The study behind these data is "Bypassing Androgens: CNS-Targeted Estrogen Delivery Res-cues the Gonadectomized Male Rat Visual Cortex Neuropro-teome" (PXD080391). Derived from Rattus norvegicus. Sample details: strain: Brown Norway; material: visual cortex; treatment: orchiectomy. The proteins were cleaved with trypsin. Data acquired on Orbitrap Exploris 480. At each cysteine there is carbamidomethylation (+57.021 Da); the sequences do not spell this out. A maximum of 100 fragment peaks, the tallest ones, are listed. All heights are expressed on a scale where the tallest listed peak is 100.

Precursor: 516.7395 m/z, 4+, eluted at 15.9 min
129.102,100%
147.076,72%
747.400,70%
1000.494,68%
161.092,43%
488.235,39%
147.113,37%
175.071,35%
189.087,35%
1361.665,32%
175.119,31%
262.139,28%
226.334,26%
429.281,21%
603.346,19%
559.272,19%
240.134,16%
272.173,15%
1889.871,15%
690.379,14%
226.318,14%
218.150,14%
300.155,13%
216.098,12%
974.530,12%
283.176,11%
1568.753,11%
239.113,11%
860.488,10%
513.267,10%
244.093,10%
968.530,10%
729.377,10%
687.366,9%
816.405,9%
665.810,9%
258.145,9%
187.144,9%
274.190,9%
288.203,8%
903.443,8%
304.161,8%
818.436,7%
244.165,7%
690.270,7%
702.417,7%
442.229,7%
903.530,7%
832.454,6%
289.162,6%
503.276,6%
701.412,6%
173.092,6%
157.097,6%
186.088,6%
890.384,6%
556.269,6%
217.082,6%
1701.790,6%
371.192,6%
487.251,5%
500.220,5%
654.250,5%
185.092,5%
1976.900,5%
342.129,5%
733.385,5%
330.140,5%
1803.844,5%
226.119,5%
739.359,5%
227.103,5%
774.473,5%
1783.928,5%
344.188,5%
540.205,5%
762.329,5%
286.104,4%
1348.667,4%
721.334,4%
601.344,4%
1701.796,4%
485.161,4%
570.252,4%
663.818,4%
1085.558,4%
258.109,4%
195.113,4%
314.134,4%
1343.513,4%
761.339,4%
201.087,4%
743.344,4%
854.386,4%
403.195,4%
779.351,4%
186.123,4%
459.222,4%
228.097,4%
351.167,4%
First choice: SSSTDQKDSQPSEKAPEDK - very high
Mods: none; Molecular formula: C82H134N24O38; Precursor error: -0.1 ppm; Share of listed intensity explained: 42%; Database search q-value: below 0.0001; Organism: Rattus norvegicus
Fragment matches:
129.102,y1-H2O
147.076,a2
147.113,y1
175.071,b2
244.093,b3-H2O
262.139,y2
314.134,PSE internal
342.129,PED internal
344.188,y6++
442.229,PSEK internal
459.222,QKDS internal
488.235,y4
513.267,PSEKA internal
556.269,y10-NH3++
559.272,y5
665.810,y12++
687.366,y6
816.405,y7
903.443,y8
1000.494,y9
1568.753,y14-H2O
1701.790,y15
1889.871,y17
1976.900,y18
Apparently also in the isolation window: STGDSQNLGSSSPGKK, 3+, precursor 517.25. Ions: b2 189.087, y4 429.281, y6 603.346, b7 690.270, y7 690.379, y8 747.400, y9 860.488, y10 974.530, y14 1361.665